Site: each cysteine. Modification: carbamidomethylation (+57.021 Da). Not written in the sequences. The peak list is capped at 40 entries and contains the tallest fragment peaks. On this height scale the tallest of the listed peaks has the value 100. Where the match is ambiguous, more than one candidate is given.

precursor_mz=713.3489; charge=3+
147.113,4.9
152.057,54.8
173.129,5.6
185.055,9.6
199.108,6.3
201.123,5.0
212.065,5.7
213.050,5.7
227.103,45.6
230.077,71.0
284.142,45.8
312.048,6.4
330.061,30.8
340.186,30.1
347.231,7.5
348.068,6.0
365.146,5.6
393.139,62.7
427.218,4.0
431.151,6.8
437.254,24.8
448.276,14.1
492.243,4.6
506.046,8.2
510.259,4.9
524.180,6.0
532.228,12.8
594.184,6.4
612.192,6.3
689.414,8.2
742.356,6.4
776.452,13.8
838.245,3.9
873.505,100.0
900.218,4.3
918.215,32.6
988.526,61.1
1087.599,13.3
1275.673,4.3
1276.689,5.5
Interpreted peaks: y(1) +K 147.113; y(3) +SI 347.231; y(4) +T 448.276; y(6) +QL 689.414; y(7) +S 776.452; y(8) +P 873.505; y(8)^2+ 437.254; y(9) +D 988.526; y(10) +V 1087.599; y(12) +ST 1275.673; b(2) +DN 230.077; b(3) +Y 393.139; b(4) +M 524.180; b(2)-18 212.065; b(2)-17 213.050; a(3) 365.146; int. IS-28 173.129; int. PE-28 199.108; int. IS 201.123; int. PE 227.103; int. PEI 340.186; int. PEIS 427.218
Plausible peptides:
- DNYMPEISTVDPSQLTSIK	99%
Formula: C92H148N22O34S; Error: -0.0 ppm; Bond coverage: 12 of 18; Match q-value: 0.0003; From protein: Small ribosomal subunit protein eS17 (rps-17, O01692); Measured neutral mass: 2137.025 Da

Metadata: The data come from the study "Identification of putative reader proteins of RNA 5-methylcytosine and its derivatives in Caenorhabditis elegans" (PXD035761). Sample: Caenorhabditis elegans. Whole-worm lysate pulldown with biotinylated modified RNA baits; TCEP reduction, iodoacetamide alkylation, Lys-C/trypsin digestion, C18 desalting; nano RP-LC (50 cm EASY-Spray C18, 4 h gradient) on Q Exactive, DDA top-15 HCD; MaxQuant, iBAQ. Sample conditions: material: whole worm lysate, RNA bait pulldown; time: gravid adult; medium: NGM plates with E. coli HB101. For digestion, trypsin was used. The instrument was Q Exactive. Fragment m/z values are singly charged equivalents where a charge could be assigned, and as recorded otherwise.